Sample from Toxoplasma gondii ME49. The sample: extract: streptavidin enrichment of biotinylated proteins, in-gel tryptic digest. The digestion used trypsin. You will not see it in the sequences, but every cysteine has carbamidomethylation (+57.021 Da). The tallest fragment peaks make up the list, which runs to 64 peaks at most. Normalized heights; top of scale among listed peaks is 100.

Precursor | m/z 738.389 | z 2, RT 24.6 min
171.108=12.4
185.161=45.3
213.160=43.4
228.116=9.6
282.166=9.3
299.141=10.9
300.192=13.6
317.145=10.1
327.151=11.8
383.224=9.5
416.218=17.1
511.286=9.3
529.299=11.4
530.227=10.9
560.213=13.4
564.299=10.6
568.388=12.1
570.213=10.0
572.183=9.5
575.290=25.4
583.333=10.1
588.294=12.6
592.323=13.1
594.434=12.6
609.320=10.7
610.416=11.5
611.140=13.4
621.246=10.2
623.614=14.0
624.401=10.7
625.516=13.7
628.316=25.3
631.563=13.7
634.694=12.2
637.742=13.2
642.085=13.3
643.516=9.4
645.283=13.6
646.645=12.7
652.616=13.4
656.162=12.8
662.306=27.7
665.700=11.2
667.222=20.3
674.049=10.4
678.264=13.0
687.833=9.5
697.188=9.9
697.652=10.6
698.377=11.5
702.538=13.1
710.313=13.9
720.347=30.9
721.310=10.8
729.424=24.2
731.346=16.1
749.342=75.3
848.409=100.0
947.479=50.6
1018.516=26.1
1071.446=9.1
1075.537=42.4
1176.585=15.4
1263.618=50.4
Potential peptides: {"VLSTGAVVSSGGNAEK": "secure, 99%"}
Mods: none | Elemental formula: C61H106N18O24 | Intensity explained: 41% | Bond coverage: 8 of 15 | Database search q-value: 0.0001 | Taxon: Toxoplasma gondii | Order not fixed by the main ion series: V1-L2, S10-K16
Peaks accounted for:
662.306  y7
749.342  y8
848.409  y9
947.479  y10
1018.516  y11
1075.537  y12
1176.585  y13
1263.618  y14
213.160  b2
300.192  b3
529.299  b6
645.283  y7-NH3
511.286  b6-H2O
317.145  int(STGA)